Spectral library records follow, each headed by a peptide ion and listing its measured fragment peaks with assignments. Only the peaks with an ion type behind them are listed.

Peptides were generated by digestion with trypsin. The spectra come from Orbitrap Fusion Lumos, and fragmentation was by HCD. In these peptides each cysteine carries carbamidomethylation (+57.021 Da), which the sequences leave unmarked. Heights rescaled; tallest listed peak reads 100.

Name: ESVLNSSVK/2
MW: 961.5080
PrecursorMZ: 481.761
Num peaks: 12
102.055 17 a1
129.102 81 y1-H2O
130.086 31 y1-NH3
147.112 74 y1
199.071 26 b2-H2O
217.081 15 b2
246.180 16 y2
420.245 28 y4
534.287 85 y5
647.371 100 y6
746.439 29 y7
833.469 16 y8
Estimated confidence: 0.99

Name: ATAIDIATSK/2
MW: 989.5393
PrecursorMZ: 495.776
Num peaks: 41
129.102 4 y1-H2O
130.086 2 y1-NH3
145.097 52 a2
147.113 4 y1
155.081 30 b2-H2O
157.133 21 internal-AI-CO
173.092 38 b2
185.128 6 internal-AI
201.123 4 internal-ID-CO
216.134 1 a3
226.118 49 b3-H2O
229.118 5 internal-ID
234.144 11 y2
244.129 3 b3
286.176 3 internal-TAI
300.155 12 internal-AID
329.218 6 a4
335.192 20 y3
342.203 2 internal-IDI
357.213 2 b4
374.216 3 y7++
388.219 4 y4-H2O
401.203 5 internal-TAID
406.229 19 y4
413.239 5 internal-AIDI
454.229 3 b5-H2O
460.259 2 y9++
472.240 4 b5
486.772 7 precursor-H2O++
501.303 2 y5-H2O
519.313 25 y5
567.314 2 b6-H2O
585.324 1 b6
616.329 4 y6-H2O
634.340 88 y6
729.412 2 y7-H2O
747.424 63 y7
800.450 4 y8-H2O
818.460 100 y8
901.499 2 y9-H2O
919.507 6 y9
Estimated confidence: 0.99

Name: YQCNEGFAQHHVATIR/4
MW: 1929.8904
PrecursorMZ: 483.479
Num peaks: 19
175.118 46 y1
292.128 35 b2
348.710 24 y6++
389.251 16 y3
417.240 53 y7++
452.158 15 b3
460.287 53 y4
472.264 17 y8-H2O++
472.758 27 y8-NH3++
516.788 100 y9++
559.355 56 y5
566.201 19 b4
590.322 54 y10++
618.832 74 y11++
674.349 16 y12-H2O++
683.352 14 y12++
696.414 73 y6
740.375 13 y13++
833.471 35 y7
Estimated confidence: 0.99